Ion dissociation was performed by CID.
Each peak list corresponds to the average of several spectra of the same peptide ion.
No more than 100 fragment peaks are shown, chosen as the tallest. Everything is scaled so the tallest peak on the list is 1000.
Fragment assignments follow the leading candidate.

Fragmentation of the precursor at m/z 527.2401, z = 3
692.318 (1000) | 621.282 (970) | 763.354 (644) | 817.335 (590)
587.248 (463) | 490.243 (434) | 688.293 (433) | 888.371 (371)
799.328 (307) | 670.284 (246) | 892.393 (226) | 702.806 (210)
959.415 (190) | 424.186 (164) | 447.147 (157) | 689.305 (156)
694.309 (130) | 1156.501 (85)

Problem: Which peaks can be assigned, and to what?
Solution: y(6) at 692.318 | y(5) at 621.282 | y(7) at 763.354 | b(7) at 817.335 | b(5) at 587.248 | y(4) at 490.243 | b(6) at 688.293 | b(8) at 888.371 | b(7)-H2O at 799.328 | b(6)-H2O at 670.284 | y(8) at 892.393 | b(9) at 959.415 | b(4) at 424.186 | internal-AMDE at 447.147 | b(6) iso1 at 689.305 | y(10) at 1156.501

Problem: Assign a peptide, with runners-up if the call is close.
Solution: SAQHYTEAAMDEVK [99%]

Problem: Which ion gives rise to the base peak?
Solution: The ion y(6) accounts for m/z 692.318: the last 6 residues (AMDEVK), charge 1+.

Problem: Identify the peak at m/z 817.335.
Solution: m/z 817.335, ion b(7), the first 7 residues (SAQHYTE), charge 1+.